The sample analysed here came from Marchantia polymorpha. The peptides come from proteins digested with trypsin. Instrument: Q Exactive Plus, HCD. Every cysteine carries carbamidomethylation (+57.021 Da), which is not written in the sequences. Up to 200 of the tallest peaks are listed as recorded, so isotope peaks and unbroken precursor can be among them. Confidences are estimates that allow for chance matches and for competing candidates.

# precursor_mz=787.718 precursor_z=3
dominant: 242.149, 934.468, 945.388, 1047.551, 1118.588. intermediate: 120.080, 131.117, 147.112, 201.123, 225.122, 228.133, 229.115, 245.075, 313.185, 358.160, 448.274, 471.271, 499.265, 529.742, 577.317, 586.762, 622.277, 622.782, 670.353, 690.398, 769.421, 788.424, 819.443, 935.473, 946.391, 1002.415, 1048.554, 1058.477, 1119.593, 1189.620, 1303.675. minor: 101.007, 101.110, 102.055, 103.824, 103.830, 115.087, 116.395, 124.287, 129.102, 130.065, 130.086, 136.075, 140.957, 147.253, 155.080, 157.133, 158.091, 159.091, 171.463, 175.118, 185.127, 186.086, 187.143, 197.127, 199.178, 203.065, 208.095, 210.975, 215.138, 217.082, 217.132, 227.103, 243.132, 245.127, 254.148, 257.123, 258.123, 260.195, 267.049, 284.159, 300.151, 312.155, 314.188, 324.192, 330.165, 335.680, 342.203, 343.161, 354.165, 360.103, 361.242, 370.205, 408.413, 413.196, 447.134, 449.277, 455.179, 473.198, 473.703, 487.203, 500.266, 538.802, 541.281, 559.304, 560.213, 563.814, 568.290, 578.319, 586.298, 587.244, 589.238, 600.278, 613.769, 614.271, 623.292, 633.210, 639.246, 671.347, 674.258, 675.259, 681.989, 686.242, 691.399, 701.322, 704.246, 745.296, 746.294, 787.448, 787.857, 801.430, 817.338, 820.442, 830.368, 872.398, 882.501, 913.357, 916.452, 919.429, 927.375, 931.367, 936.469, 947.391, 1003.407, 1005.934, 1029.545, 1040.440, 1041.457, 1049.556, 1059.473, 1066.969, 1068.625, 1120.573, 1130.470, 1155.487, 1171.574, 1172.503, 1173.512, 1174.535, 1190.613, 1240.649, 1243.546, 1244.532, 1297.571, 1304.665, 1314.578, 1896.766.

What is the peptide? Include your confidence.
LQAWSDEDLNAALDELESTLK
Probability correct: 99%

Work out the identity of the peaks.
Imm-E at 102.055, y1-H2O at 129.102, y1-NH3 at 130.086, y1 at 147.112, internal AL-CO at 157.133, internal NA-CO at 158.091, Imm-W at 159.091, internal AL at 185.127, internal NA at 186.086, internal TL-CO at 187.143, internal TL-H2O at 197.127, internal SD at 203.065, internal TL at 215.138, internal ES at 217.082, b2-NH3 at 225.122, internal LN at 228.133, b2 at 242.149, internal EL at 243.132, internal DE at 245.075, internal NAA at 257.123, internal AW at 258.123, y2 at 260.195, internal ALD at 300.151, internal LES-H2O at 312.155, b3 at 313.185, b3+i at 314.188, internal LES at 330.165, internal DLN at 343.161, internal EDL at 358.160, internal DED at 360.103, y3 at 361.242, internal LNAA at 370.205, internal SDED at 447.134, y4 at 448.274, y4+i at 449.277, a4 at 471.271, internal DELE at 487.203, b4 at 499.265, b4+i at 500.266, y5-H2O at 559.304, b5-H2O at 568.290, y5 at 577.317, y5+i at 578.319, b5 at 586.298, y6 at 690.398, y6+i at 691.399, b6 at 701.322, y7-H2O at 801.430, y7 at 819.443, y7+i at 820.442, b7 at 830.368, y8-H2O at 916.452, b8-H2O at 927.375, y8 at 934.468, y8+i at 935.473, y8+2i at 936.469, b8 at 945.388, b8+i at 946.391, b8+2i at 947.391, y9-H2O at 1029.545, b9-NH3 at 1041.457, y9 at 1047.551, y9+i at 1048.554, y9+2i at 1049.556, b9 at 1058.477, b9+i at 1059.473, y10 at 1118.588, y10+i at 1119.593, b10-NH3 at 1155.487, b10 at 1172.503, b10+i at 1173.512, y11 at 1189.620, b11 at 1243.546, b12-NH3 at 1297.571, y12 at 1303.675, b12 at 1314.578